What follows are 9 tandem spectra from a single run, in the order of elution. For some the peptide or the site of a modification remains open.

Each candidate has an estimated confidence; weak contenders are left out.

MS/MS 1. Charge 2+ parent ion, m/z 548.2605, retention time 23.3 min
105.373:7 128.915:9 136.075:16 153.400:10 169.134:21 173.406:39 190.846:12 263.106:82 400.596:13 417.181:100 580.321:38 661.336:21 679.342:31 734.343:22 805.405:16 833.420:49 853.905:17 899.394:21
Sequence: VPPGPGSSPGPM(+15.99)
Reliability: 70%
Competing matches: -
Labelled peaks: 263.106 = y2, 417.181 = y4, 899.394 = y10, 679.342 = b8, 833.420 = b10, 661.336 = b8-H2O, 169.134 = a2

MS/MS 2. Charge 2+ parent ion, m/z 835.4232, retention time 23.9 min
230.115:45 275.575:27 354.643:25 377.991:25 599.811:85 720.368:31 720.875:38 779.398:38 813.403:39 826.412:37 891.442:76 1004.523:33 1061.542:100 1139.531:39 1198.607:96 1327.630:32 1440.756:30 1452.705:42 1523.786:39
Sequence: TQIQ(+0.98)HGISEGSLAQ(+0.98)AK
Reliability: 98%
Competing matches: -
Labelled peaks: 891.442 = y9, 1004.523 = y10, 1061.542 = y11, 1198.607 = y12, 599.811 = y12^2+, 1327.630 = y13, 1440.756 = y14, 720.875 = y14^2+, 230.115 = b2, 779.398 = b7, 1139.531 = b11, 1452.705 = b14, 826.412 = parent-H2O^2+

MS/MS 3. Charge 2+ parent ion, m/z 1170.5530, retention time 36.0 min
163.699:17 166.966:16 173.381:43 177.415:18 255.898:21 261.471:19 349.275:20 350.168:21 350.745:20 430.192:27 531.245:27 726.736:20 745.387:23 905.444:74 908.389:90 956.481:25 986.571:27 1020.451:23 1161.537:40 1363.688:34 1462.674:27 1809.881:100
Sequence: ATQETPSFDFDDLKQ(+0.98)EVVNR
Reliability: 65%
Competing matches: ATQETPSFDFDDLKQEVVN(+0.98)R - 20%
Too few site-determining ions to place the modification firmly.
Labelled peaks for the first candidate: 745.387 = y6, 986.571 = y8, 1363.688 = y11, 1809.881 = y15, 905.444 = y15^2+, 430.192 = b4, 531.245 = b5

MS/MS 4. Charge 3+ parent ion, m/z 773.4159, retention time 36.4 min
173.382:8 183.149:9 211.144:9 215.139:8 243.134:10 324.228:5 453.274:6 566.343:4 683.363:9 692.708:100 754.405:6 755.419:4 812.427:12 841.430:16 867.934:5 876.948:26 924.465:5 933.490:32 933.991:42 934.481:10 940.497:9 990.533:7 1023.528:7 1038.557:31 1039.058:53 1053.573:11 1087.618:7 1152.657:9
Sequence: IEPLLQ(+0.98)DEQVVLVSAHGNSLR
Reliability: 85%
Competing matches: IEPLLQDEQ(+0.98)VVLVSAHGNSLR - 10%
Too few site-determining ions to place the modification firmly.
Labelled peaks for the first candidate: 683.363 = y6, 754.405 = y7, 841.430 = y8, 940.497 = y9, 1053.573 = y10, 1152.657 = y11, 812.427 = y15^2+, 876.948 = y16^2+, 933.490 = y17^2+, 1038.557 = y19^2+, 692.708 = y19^3+, 243.134 = b2, 453.274 = b4, 867.934 = y16-H2O^2+, 215.139 = a2, 183.149 = internal PL-CO, 211.144 = internal PL, 324.228 = internal PLL, 933.991 = y17^2+ isotope, 1039.058 = y19^2+ isotope

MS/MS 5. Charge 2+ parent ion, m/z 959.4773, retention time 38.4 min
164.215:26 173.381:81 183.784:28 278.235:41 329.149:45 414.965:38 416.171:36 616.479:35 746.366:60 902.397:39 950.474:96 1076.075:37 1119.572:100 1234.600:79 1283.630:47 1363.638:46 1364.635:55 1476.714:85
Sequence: QEAILEN(+0.98)PYIVYYSSK
Reliability: 90%
Competing matches: -
Labelled peaks: 746.366 = y6, 1119.572 = y9, 1234.600 = y10, 1363.638 = y11, 1476.714 = y12, 329.149 = b3, 950.474 = parent-H2O^2+, 1364.635 = y11 isotope

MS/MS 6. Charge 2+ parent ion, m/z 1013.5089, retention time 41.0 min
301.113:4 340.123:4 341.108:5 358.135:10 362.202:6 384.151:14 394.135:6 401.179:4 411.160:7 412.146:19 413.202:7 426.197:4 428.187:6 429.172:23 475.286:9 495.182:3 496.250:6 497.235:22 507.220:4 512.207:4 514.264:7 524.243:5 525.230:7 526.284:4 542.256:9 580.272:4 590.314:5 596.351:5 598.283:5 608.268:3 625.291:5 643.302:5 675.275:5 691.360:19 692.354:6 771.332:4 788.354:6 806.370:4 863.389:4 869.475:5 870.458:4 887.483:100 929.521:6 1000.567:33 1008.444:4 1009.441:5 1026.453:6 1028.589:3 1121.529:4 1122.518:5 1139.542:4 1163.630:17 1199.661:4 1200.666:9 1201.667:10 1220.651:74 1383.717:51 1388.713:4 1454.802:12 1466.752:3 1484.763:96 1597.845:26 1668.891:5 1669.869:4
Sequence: AGN(+0.98)NAITYGYLPVTDLSQK
Reliability: 80%
Competing matches: AGNN(+0.98)AITYGYLPVTDLSQK - 15%
Too few site-determining ions to place the modification firmly.
Labelled peaks for the first candidate: 362.202 = y3, 475.286 = y4, 590.314 = y5, 691.360 = y6, 887.483 = y8, 1000.567 = y9, 1163.630 = y10, 1220.651 = y11, 1383.717 = y12, 692.354 = y12^2+, 1484.763 = y13, 1597.845 = y14, 1668.891 = y15, 358.135 = b4, 429.172 = b5, 542.256 = b6, 643.302 = b7, 806.370 = b8, 863.389 = b9, 1026.453 = b10, 1139.542 = b11, 869.475 = y8-H2O, 870.458 = y8-NH3, 1466.752 = y13-H2O, 340.123 = b4-H2O, 341.108 = b4-NH3, 411.160 = b5-H2O, 412.146 = b5-NH3, 524.243 = b6-H2O, 525.230 = b6-NH3, 625.291 = b7-H2O, 788.354 = b8-H2O, 1008.444 = b10-H2O, 1121.529 = b11-H2O, 1122.518 = b11-NH3, 401.179 = a5, 514.264 = a6, 301.113 = internal N(+0.98)NA, 413.202 = internal PVTD, 526.284 = internal PVTDL

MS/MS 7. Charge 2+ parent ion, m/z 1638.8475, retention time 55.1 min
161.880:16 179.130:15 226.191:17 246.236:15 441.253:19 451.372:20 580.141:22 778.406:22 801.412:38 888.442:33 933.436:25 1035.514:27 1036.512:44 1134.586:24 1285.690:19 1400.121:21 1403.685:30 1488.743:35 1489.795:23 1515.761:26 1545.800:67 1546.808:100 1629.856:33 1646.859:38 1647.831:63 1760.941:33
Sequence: IAAQEAGYELLNELLTGPSGLVFSGPDAAATAK via the M+2 peak
Reliability: 85%
Competing matches: -
Labelled peaks: 801.412 = y9, 888.442 = y10, 1035.514 = y11, 1134.586 = y12, 1545.800 = y17, 1646.859 = y18, 933.436 = b9, 1515.761 = b14, 1036.512 = y11 isotope, 1546.808 = y17 isotope

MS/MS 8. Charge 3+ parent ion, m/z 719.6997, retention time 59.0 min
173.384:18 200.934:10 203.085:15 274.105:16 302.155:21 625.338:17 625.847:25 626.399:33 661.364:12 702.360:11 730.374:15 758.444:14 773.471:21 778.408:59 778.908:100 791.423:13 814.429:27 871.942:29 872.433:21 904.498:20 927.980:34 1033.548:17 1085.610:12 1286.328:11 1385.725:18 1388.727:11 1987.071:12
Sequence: MAVLDAPPGMSVQ(+0.98)QIKEWR
Reliability: 40%
Competing matches: MAVLDAPPGMSVQQ(+0.98)IKEWR - 40%
Too few site-determining ions to place the modification firmly.
Labelled peaks for the first candidate: 730.374 = y12^2+, 778.908 = y13^2+, 814.429 = y14^2+, 871.942 = y15^2+, 203.085 = b2, 302.155 = b3

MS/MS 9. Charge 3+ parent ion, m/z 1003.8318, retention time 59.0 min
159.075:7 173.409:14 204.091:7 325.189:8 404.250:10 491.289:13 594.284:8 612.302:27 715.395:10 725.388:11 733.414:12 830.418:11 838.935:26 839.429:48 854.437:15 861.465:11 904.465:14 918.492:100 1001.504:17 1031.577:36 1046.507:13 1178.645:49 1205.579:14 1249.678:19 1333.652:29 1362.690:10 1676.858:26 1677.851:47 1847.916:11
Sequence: ATN(+0.98)PGAVLEFGFQPNDTAFLGQLQ(+0.98)SSGIK
Reliability: 85%
Competing matches: -
Labelled peaks: 404.250 = y4, 491.289 = y5, 733.414 = y7, 861.465 = y8, 918.492 = y9, 1031.577 = y10, 1178.645 = y11, 1249.678 = y12, 1676.858 = y16, 838.935 = y16^2+, 612.302 = b7, 725.388 = b8, 854.437 = b9, 1001.504 = b10, 1205.579 = b12, 1333.652 = b13, 715.395 = y7-H2O, 830.418 = y16-NH3^2+, 594.284 = b7-H2O, 325.189 = internal PGAV, 839.429 = y16^2+ isotope, 1677.851 = y16 isotope

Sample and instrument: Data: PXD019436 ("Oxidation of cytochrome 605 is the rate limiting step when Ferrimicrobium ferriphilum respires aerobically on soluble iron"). The sample derives from Ferrimicrobium acidiphilum DSM 19497. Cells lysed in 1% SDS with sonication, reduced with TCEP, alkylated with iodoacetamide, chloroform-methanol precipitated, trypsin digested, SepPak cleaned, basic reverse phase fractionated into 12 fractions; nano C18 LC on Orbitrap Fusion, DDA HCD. Proteolysis: trypsin. These are HCD spectra acquired on Orbitrap Fusion.